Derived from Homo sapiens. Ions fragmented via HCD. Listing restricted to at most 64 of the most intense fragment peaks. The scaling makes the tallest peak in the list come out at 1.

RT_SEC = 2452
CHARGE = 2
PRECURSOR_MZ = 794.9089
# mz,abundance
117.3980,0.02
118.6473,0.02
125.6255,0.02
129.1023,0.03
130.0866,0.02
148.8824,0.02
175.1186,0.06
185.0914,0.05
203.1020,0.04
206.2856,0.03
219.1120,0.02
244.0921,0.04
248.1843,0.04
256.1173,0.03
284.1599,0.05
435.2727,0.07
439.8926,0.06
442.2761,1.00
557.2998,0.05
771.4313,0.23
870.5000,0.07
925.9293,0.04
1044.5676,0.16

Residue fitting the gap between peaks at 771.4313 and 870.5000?
The residue matching the gap of 99.0687 is valine (V), residue mass 99.0684.

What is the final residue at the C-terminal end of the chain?
R, that is, arginine.

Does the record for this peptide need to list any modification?
None.

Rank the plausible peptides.
TTVNESSVTLDPAVR (confidence 99%)

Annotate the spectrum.
175.1186 -> y1, 185.0914 -> b2-H2O, 203.1020 -> b2, 244.0921 -> int. NE, 284.1599 -> b3-H2O, 442.2761 -> y4, 557.2998 -> y5, 771.4313 -> y7, 870.5000 -> y8, 1044.5676 -> y10